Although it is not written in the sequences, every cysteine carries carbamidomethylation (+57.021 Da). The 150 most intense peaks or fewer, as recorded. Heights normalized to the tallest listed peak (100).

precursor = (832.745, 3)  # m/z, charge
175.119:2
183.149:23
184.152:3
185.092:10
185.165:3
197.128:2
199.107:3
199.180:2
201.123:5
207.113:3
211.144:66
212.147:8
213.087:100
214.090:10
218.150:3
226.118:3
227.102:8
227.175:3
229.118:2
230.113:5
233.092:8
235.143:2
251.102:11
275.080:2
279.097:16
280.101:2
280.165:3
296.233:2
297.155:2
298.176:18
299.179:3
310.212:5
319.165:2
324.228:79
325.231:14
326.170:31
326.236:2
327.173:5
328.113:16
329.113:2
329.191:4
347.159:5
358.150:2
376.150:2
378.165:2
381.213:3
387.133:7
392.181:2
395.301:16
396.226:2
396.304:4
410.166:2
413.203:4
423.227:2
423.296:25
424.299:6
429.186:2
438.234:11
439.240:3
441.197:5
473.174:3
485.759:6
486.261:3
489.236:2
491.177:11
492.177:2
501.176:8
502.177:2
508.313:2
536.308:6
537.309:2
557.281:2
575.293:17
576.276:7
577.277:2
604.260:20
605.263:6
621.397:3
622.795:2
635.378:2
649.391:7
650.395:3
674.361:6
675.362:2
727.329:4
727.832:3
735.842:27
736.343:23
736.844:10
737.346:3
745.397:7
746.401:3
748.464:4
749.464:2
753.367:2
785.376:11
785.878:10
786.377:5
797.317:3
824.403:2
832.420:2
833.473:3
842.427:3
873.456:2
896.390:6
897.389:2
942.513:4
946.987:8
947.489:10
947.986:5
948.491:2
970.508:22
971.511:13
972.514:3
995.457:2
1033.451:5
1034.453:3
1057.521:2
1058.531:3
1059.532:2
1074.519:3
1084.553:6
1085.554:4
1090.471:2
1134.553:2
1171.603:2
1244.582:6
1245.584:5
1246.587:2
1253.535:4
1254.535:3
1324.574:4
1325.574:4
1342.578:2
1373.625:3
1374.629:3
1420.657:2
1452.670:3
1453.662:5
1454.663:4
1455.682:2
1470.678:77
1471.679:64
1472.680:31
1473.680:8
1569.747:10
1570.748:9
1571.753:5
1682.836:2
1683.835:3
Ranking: {"YDPDIPLIVPECNPQAVHGYAK": "high"}
Formula: C113H170N28O34S
Calculated mass: 2495.2155 Da
Explained intensity: 64%
Bonds covered: 18 of 21
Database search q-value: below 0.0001
Protein: Aspartate-semialdehyde dehydrogenase (asd, Q5LM52)
Organism: Ruegeria pomeroyi
Order not shown by the fragments: Y1-D2, P6-L7, A21-K22
Ions assigned:
int. IPL	324.228
y13+	1470.678
y13+ isotope	1471.679
int. PDI	326.170
y13+ 2nd isotope	1472.680
y13++	735.842
int. PLIV	423.296
y13++ isotope	736.343
y9+	970.508
b5+	604.260
y5+	575.293
b2+	279.097
int. DPD	328.113
int. IPL isotope	325.231
y9+ isotope	971.511
y4+	438.234
a2+	251.102
y14++	785.376
b4+	491.177
y13++ 2nd isotope	736.844
y14+	1569.747
y14++ isotope	785.878
y17++ isotope	947.489
y14+ isotope	1570.748
int. PECN	501.176
y17++	946.987
y13+ 3rd isotope	1473.680
y7+	745.397
int. PDIPLI	649.391
int. PEC	387.133
b5+ isotope	605.263
y6+	674.361
y11+	1244.582
int. PDIPL	536.308
int. PLIV isotope	424.299
y10+	1084.553
y9++	485.759
int. PDI isotope	327.173
y13-NH3+	1453.662
y17++ 2nd isotope	947.986
int. DPDI	441.197
y11+ isotope	1245.584
int. IVP	310.212
y2-NH3+	201.123
y14+ 2nd isotope	1571.753
y14++ 2nd isotope	786.377
y13-NH3+ isotope	1454.663
y13-NH3++	727.329
y10+ isotope	1085.554
y9+ 2nd isotope	972.514
y2+	218.150
y13-NH3++ isotope	727.832
y13++ 3rd isotope	737.346
y7+ isotope	746.401
y13-H2O+	1452.670
y3+	381.213
y12+	1373.625
y4+ isotope	439.240
y9++ isotope	486.261
y15+ isotope	1683.835
y12+ isotope	1374.629
int. PDIPLI isotope	650.395
b4+ isotope	492.177
int. HGY	358.150
b2+ isotope	280.101
int. PECN isotope	502.177
y15+	1682.836
y6+ isotope	675.362
int. IPL 2nd isotope	326.236
y17++ 3rd isotope	948.491
y11++	622.795
int. PDIPL isotope	537.309
y11+ 2nd isotope	1246.587
int. PQAV	396.226
int. HGYA	429.186
b3+	376.150
y8+	873.456
int. PQA	297.155

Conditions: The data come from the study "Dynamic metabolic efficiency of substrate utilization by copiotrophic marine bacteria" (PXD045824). Species listed for the study: Alteromonas macleodii and Ruegeria pomeroyi DSS-3. Protein extracts, tryptic digest; trap and C18 Reprosil-Gold nanoLC column, 190 min formic acid/acetonitrile gradient; Orbitrap Fusion, orbitrap MS1 at 240000 resolution, data-dependent ion-trap MS/MS, label-free. The sample: strain: DSS-3; material: cells; medium: glucose + acetate. The proteins had been digested by trypsin. MS used: Orbitrap Fusion.